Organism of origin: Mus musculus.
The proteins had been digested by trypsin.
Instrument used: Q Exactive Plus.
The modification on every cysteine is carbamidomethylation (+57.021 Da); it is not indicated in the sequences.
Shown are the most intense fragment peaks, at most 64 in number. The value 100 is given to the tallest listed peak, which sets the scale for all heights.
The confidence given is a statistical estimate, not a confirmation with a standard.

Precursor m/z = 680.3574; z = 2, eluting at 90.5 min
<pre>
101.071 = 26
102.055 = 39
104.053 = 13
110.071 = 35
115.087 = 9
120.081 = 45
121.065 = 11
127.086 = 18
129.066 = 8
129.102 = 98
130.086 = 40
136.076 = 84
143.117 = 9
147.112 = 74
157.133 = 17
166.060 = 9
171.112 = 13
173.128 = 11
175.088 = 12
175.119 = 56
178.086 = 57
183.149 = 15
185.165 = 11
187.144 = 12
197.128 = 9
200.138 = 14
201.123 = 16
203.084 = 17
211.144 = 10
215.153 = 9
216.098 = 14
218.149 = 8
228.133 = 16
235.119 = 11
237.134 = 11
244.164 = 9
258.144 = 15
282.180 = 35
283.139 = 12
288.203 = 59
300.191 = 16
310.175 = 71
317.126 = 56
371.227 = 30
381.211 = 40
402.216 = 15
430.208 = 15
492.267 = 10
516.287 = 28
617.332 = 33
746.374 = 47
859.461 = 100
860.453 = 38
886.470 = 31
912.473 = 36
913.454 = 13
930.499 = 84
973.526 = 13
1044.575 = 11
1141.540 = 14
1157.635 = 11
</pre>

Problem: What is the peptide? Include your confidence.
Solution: AMNLALETAAAQR
How sure: 99%
Close rivals: nothing close

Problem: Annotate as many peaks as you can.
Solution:
- y8, 859.46
- y9, 930.50
- b3, 317.13
- y1, 175.12
- y7, 746.37
- E immonium, 102.06
- y9-H2O, 912.47
- y6, 617.33
- y5, 516.29
- Q immonium, 101.07
- b2, 203.08
- b4, 430.21
- a4, 402.22
- M immonium, 104.05
- a2, 175.09
- y11, 1157.64

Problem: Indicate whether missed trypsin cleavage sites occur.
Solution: Zero missed sites.

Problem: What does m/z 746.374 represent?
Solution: At m/z 746.374: y7, corresponding to the last 7 residues (ETAAAQR), charge 1+.

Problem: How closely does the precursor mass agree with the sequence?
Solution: Theoretical m/z = 680.3561, thus error = +1.9 ppm.